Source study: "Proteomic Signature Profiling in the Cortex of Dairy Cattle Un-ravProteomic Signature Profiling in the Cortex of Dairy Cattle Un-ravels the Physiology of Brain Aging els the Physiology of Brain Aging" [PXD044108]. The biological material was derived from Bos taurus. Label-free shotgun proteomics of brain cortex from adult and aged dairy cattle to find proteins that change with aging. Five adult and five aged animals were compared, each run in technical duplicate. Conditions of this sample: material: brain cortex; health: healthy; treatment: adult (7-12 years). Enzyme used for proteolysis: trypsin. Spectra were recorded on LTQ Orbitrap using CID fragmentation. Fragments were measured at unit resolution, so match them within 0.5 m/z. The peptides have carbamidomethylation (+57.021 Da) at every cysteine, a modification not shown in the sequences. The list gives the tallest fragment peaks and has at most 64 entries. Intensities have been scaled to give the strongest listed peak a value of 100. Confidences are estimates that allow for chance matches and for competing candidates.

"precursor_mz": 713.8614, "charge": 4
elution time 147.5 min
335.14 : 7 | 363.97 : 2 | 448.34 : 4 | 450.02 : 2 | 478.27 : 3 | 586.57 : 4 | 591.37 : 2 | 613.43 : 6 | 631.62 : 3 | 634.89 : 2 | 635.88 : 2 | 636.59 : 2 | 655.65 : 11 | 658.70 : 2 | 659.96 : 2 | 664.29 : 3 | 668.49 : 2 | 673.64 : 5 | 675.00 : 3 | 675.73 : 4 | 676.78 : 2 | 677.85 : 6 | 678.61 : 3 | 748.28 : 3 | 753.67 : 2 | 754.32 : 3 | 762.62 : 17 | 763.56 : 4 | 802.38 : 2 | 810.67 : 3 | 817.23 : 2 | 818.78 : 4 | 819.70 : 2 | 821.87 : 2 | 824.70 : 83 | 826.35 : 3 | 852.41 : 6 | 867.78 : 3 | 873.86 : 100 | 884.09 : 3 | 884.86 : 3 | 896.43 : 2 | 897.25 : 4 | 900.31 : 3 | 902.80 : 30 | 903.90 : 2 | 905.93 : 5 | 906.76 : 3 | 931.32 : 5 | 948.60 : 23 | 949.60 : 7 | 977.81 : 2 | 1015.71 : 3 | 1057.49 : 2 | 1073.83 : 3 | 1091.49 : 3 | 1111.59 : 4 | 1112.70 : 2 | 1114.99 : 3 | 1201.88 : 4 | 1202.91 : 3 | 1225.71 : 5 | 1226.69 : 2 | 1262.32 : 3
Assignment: FSFPDELRPAVVHGVWYFNSPYPK
How sure: highly likely
Runners-up: none close
Monoisotopic mass: 2851.4122 Da
Error: +1.5 ppm
Explained intensity: 51%
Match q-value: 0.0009
Source protein: Myelin associated glycoprotein (MAG, A0AAA9TU91)
Residues: 44-67
Precursor neutral mass: 2851.416 Da
Order taken from the database: S2-F3, P4-R8, P9-V15, Y17-N19, S20-K24
Fragment matches: y5+ (591.37); y8+ +YFN (1015.71); y9+ +W (1201.88); y16++ (931.32); y21+++ (824.70); y23+++ +SF (902.80); y22+++ or y15-H2O++ (873.86); y9+ isotope (1202.91)